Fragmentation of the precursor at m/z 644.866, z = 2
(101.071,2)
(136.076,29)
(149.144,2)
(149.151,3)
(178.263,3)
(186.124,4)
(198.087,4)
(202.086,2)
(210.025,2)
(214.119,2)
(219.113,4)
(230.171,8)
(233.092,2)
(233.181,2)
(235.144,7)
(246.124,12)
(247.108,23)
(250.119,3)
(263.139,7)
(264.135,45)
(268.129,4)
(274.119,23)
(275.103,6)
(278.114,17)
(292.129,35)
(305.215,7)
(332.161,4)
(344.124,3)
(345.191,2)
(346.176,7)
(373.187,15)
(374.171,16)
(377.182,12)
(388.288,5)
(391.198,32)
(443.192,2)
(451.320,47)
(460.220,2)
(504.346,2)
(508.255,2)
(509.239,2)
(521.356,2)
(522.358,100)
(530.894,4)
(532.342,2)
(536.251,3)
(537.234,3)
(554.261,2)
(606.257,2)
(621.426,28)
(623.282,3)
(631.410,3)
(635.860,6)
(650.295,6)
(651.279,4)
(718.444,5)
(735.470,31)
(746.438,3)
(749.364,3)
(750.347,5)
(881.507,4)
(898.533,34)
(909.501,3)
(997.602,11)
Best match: QYVYNVAK(+304.21) (0.99)
Explained intensity: 82% | Bonds covered: 6 of 7 | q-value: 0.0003 | From protein: Isovaleryl-CoA dehydrogenase, mitochondrial (Ivd, Q9JHI5) | Location: 339-346 | Residues the ladder does not order: Q1-Y2
Peak annotations: {"522.358": "y2", "451.320": "y1", "264.135": "a2", "292.129": "b2", "898.533": "y5", "391.198": "b3", "735.470": "y4", "136.076": "imm Y", "621.426": "y3", "274.119": "b2-H2O", "278.114": "internal YN", "374.171": "b3-NH3", "373.187": "b3-H2O", "377.182": "internal VYN", "997.602": "y6", "235.144": "internal YV-CO", "305.215": "cleaved tag", "263.139": "internal YV", "650.295": "b5-H2O", "275.103": "b2-NH3", "635.860": "precursor-H2O(2+)", "718.444": "y4-NH3", "750.347": "b6-NH3", "186.124": "internal NV-CO", "881.507": "y5-NH3", "651.279": "b5-NH3", "536.251": "b4-H2O", "749.364": "b6-H2O", "537.234": "b4-NH3", "250.119": "internal YN-CO", "214.119": "internal NV", "101.071": "a1", "554.261": "b4", "504.346": "y2-H2O"}

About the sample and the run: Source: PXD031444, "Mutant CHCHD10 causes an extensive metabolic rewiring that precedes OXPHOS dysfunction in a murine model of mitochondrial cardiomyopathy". The sample is from Mus musculus. Digestion: trypsin. Instrument: Orbitrap Fusion Lumos (fragmentation by HCD).